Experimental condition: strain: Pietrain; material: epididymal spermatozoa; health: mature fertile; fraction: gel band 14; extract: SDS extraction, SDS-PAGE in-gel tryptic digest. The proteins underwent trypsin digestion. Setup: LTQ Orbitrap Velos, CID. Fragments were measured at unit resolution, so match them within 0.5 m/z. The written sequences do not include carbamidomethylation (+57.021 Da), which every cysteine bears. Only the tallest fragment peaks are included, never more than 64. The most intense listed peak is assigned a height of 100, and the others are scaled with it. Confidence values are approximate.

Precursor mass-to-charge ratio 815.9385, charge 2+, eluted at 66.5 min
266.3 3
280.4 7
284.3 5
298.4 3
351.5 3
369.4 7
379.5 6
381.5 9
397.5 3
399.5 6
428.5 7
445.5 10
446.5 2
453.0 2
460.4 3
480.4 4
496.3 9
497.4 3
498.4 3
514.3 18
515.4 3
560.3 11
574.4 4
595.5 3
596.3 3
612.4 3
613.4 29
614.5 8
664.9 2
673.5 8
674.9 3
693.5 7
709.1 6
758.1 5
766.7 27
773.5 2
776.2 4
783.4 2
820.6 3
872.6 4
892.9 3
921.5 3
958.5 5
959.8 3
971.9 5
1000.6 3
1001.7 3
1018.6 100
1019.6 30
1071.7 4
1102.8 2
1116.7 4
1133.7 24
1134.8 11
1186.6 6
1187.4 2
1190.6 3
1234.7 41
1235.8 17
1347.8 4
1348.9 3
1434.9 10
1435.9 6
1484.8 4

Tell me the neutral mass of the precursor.
1629.862 Da, found by subtracting 1.00728 from the m/z and multiplying the difference by 2.

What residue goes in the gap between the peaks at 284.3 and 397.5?
The gap is 113.2, which matches leucine or isoleucine (L/I), residue mass 113.1.

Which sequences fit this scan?
VPSITDPTFIDQAVK
Estimated probability: 99%

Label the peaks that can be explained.
445.5: y4
560.3: y5
673.5: y6
820.6: y7
921.5: y8
1018.6: y9
1133.7: y10
1234.7: y11
1347.8: y12
1434.9: y13
766.7: y14++
284.3: b3
397.5: b4
498.4: b5
613.4: b6
958.5: b9
1071.7: b10
1186.6: b11
1484.8: b14
1000.6: y9-H2O
1116.7: y10-NH3
266.3: b3-H2O
379.5: b4-H2O
480.4: b5-H2O
595.5: b6-H2O
369.4: a4
446.5: y4 isotope
614.5: b6 isotope
1019.6: y9 isotope
1134.8: y10 isotope
1187.4: b11 isotope
1235.8: y11 isotope
1348.9: y12 isotope
1435.9: y13 isotope

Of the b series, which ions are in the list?
b3, b4, b5, b6, b9, b10, b11 and b14.

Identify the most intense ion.
m/z 1018.6 is due to y9, that is, the last 9 residues (PTFIDQAVK), charge 1+.

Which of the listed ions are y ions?
y4, y5, y6, y7, y8, y9, y10, y11, y12, y13 and y14.